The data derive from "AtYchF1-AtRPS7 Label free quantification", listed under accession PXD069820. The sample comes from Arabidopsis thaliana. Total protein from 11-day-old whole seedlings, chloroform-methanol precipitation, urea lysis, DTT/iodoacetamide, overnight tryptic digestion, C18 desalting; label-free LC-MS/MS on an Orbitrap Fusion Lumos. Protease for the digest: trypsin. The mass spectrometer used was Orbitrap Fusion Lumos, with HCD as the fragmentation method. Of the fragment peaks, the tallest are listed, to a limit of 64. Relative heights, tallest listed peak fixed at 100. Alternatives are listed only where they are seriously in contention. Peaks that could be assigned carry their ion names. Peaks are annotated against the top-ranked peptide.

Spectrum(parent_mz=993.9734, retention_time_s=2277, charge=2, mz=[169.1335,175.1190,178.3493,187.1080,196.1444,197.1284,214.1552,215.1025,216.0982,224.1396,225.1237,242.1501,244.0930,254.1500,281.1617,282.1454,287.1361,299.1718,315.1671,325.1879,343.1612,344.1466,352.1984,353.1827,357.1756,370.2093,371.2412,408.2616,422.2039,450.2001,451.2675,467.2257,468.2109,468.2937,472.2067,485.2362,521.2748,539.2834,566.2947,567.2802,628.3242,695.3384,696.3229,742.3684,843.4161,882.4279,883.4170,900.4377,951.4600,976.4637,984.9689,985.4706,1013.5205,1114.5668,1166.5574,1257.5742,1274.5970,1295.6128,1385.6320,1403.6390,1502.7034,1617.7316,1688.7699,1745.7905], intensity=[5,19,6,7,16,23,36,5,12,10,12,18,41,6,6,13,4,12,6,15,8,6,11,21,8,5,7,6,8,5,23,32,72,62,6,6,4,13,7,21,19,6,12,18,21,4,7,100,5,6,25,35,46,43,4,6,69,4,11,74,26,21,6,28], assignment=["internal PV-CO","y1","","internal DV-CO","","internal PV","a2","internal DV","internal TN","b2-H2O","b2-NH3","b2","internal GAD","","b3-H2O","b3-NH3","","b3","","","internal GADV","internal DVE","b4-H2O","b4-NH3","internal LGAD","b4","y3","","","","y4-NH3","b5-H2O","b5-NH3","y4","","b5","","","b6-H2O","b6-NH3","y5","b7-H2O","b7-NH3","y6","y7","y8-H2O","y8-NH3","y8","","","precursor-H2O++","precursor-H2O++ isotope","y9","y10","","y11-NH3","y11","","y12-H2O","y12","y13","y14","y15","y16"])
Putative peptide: QLGADVEC[+57.0215]TLGTNC[+57.0215]PPVR
Estimated confidence: confident
Modifications: carbamidomethylation on C8 and carbamidomethylation on C14
Elemental formula: C81H135N25O29S2
Monoisotopic mass: 1985.9299 Da
Mass error: +1.2 ppm
Share of listed intensity explained: 90%
Cleavages seen: 15 of 17